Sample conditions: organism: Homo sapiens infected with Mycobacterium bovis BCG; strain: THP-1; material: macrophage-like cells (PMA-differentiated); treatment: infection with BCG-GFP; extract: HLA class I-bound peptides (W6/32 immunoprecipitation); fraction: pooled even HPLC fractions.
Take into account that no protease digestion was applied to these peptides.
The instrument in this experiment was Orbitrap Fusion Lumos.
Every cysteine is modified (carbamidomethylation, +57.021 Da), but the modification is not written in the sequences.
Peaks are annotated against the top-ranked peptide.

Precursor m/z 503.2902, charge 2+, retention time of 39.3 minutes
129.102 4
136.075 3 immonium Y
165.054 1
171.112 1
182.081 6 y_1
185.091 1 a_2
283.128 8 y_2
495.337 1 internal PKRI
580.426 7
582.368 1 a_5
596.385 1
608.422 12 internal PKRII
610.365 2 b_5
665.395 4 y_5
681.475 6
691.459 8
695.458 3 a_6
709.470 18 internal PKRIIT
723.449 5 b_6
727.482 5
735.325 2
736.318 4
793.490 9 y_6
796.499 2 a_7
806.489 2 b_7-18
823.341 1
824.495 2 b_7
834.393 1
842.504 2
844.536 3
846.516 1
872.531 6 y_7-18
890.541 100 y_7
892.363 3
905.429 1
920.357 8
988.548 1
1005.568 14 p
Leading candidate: DPKRIITY
How sure: firm, 99%
Precursor error: +0.4 ppm | Bond coverage: 6 of 7 | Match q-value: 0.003 | Protein: FMR1-interacting protein NUFIP2 (NUFIP2, Q7Z417) | Protein positions: 679-686 | Neutral mass: 1004.566 Da | Residues whose order the peaks leave open: R4-I5